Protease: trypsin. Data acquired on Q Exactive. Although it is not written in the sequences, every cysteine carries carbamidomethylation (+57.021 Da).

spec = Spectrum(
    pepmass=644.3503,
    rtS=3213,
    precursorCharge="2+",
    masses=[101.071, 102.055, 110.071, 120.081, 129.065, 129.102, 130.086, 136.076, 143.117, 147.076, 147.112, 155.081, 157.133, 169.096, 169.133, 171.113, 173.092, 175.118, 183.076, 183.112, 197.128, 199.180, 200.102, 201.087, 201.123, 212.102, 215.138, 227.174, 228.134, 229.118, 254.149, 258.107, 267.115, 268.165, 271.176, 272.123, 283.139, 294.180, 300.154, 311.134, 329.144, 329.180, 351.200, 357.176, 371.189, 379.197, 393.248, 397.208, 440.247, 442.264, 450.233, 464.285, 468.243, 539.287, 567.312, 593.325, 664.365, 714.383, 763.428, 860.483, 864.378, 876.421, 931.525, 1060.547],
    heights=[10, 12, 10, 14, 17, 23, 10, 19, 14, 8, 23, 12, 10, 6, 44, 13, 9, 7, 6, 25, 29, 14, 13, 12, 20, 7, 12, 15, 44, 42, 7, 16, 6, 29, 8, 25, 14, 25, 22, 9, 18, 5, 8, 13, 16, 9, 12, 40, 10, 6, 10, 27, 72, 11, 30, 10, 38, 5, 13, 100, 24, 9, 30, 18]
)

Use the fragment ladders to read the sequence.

Precursor record: m/z 644.3503 | charge 2+ | neutral mass 1286.686 Da.

The y-ion series, read from the C-terminus, with a start of 19.018 (water plus a proton):
y1 147.112: +128.094 = K
y2 294.180: +147.068 = F
y3 393.248: +99.068 = V
y4 464.285: +71.037 = A
y5 593.325: +129.040 = E
y6 664.365: +71.040 = A
y7 763.428: +99.063 = V
y8 860.483: +97.055 = P
y9 931.525: +71.042 = A
Whole peptide (MH+) minus the last y ion: 356.17 = an unread stretch

b series from the N-terminal end, starting value H+ (1.007):
b 129.065: +128.058 = perhaps Q, or A + G (order unknown)
b 228.134: +99.069 = V
b 357.176: +129.042 = E

Putting the steps together: <128.058>VEAPVAEAVFK. This is not a full sequence.

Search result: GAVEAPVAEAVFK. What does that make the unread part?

Gap 128.058 -> GA (128.059)
The peptide's calculated mass is 1286.687 Da.

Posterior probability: 99%
Fragment ions:
147.112 → y1
294.180 → y2
393.248 → y3
464.285 → y4
593.325 → y5
664.365 → y6
763.428 → y7
860.483 → y8
931.525 → y9
129.065 → b2
228.134 → b3
357.176 → b4
129.102 → y1-18
130.086 → y1-17
101.071 → a2
329.180 → a4
268.165 → internal APV
272.123 → internal AEA
300.154 → internal AVE
371.189 → internal AVEA
397.208 → internal VEAP
468.243 → internal PVAEA
567.312 → internal PVAEAV
102.055 → imm(E)
120.081 → imm(F)